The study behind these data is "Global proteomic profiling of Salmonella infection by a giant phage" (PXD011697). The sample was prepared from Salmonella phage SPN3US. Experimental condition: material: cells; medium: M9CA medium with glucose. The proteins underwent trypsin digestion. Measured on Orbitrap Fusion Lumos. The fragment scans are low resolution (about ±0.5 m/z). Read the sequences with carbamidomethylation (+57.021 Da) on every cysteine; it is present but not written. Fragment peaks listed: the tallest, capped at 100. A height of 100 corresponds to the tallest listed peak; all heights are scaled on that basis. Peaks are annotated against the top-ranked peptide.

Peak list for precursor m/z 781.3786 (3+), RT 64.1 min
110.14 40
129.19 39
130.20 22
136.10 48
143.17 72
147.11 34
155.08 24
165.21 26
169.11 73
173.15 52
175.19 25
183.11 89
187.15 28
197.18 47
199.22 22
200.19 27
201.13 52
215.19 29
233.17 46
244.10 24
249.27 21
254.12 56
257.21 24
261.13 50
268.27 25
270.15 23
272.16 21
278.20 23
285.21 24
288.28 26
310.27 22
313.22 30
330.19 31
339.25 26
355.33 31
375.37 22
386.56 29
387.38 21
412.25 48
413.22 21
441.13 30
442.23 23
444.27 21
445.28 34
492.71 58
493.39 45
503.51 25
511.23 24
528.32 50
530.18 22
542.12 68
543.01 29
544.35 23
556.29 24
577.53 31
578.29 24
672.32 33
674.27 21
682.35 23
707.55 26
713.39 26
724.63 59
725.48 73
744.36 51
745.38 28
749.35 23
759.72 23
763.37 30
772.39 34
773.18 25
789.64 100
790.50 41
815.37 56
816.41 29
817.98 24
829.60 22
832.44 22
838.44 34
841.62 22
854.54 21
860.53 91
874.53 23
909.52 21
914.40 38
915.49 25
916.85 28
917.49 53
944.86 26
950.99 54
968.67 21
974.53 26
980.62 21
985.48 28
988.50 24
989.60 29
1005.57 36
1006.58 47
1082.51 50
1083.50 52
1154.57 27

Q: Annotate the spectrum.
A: 147.11 (y1), 1082.51 (y9), 914.40 (y16++), 201.13 (b2), 330.19 (b3), 789.64 (b15++), 129.19 (y1-H2O), 173.15 (a2), 110.14 (imm(H)), 136.10 (imm(Y))

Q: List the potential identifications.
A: {"TVEVSHGNYAAMMADTITRFK": 0.98}

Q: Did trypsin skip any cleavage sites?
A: The enzyme failed to cut after R19, giving a count of 1.

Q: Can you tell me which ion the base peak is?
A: The peak at m/z 789.64 is assigned to b15++, which represents the first 15 residues (TVEVSHGNYAAMMAD), charge 2+.

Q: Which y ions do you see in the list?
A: y1, y9 and y16.